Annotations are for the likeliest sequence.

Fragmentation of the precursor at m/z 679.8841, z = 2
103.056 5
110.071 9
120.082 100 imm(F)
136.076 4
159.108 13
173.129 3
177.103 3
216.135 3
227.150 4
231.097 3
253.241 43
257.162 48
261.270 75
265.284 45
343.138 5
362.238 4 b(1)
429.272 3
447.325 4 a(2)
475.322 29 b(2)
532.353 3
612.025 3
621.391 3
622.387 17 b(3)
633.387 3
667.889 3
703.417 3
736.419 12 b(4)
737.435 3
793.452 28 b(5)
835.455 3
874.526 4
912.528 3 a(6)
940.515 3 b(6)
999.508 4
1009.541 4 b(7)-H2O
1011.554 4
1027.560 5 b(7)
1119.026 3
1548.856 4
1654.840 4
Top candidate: (tmtpro)-GIFNGFSVTL
Confidence: very strong
Close rivals: none
Modifications: a TMTpro tag on the N-terminus
Backbone bonds with an ion: 7 of 9
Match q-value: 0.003
Observed mass: 1357.754 Da
Termini: one end was not made by the enzyme
Residues whose order the peaks leave open: V8-L10

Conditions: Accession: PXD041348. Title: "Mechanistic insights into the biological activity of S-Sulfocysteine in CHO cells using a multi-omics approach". The sample under study is from Cricetulus griseus. The sample: run type: fraction series; strain: CHO-K1 GS; material: cells; extract: tryptic peptides, high pH reversed-phase fraction; fraction: fraction 1. Protein digestion was performed with trypsin. Data acquired on timsTOF Pro.